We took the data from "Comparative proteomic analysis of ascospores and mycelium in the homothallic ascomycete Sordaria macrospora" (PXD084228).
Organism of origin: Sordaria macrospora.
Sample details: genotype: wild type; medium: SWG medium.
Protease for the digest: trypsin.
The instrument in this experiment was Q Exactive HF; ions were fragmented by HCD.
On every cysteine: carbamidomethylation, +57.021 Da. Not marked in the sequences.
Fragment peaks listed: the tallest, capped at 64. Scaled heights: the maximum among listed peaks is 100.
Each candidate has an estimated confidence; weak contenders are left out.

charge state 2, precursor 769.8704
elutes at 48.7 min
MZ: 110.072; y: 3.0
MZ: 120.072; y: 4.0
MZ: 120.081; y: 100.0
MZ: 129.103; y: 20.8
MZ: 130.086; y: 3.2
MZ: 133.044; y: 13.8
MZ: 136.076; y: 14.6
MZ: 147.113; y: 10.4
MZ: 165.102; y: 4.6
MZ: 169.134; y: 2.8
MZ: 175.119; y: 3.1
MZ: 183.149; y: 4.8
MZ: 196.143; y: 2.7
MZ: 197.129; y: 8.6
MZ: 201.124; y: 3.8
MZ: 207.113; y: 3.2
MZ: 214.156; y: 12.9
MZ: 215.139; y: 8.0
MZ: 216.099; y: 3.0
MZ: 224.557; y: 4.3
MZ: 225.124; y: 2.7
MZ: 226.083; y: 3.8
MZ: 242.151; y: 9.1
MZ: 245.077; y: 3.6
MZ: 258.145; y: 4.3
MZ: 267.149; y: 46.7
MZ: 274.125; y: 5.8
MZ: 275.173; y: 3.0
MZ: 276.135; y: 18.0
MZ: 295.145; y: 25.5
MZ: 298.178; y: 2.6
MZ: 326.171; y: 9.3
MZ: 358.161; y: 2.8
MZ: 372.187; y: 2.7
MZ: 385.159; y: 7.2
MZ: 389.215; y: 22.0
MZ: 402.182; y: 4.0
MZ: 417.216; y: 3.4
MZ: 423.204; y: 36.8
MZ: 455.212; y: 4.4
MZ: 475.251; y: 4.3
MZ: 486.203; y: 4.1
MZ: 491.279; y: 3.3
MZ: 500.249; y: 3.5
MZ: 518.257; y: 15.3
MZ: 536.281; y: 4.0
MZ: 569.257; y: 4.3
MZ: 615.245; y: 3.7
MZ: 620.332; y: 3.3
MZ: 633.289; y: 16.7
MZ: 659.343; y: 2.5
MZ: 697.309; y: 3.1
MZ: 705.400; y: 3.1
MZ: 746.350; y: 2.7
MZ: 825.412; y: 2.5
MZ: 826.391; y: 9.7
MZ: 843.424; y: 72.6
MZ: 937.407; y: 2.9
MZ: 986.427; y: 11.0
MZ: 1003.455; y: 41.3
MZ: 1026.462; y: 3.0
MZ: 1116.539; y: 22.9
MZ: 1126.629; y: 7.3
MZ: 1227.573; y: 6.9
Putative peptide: FFQLCPLDENQK
Estimated confidence: very strong
Molecular formula: C69H103N17O21S; Theoretical neutral mass: 1537.7235 Da; Precursor mass error: +1.8 ppm; Explained intensity: 81%; Protein's organism: Sordaria macrospora; Observed mass: 1537.726 Da; Order taken from the database: P6-L7
Peak identities: 120.081 imm. F | 129.103 y1-H2O | 130.086 y1-NH3 | 133.044 imm. C(cam) | 147.113 y1 | 214.156 internal QL-CO | 242.151 internal QL | 245.077 internal DE | 258.145 y2-NH3 | 267.149 a2 | 274.125 internal LC | 275.173 y2 | 276.135 internal FQ | 295.145 b2 | 326.171 internal PLD | 358.161 internal LDE | 372.187 y3-NH3 | 389.215 y3 | 402.182 internal QLC | 423.204 b3 | 455.212 internal PLDE | 486.203 internal CPLD | 500.249 y4-H2O | 518.257 y4 | 569.257 internal PLDEN | 633.289 y5 | 825.412 y7-H2O | 826.391 y7-NH3 | 843.424 y7 | 986.427 y8-NH3 | 1003.455 y8 | 1116.539 y9 | 1227.573 y10-NH3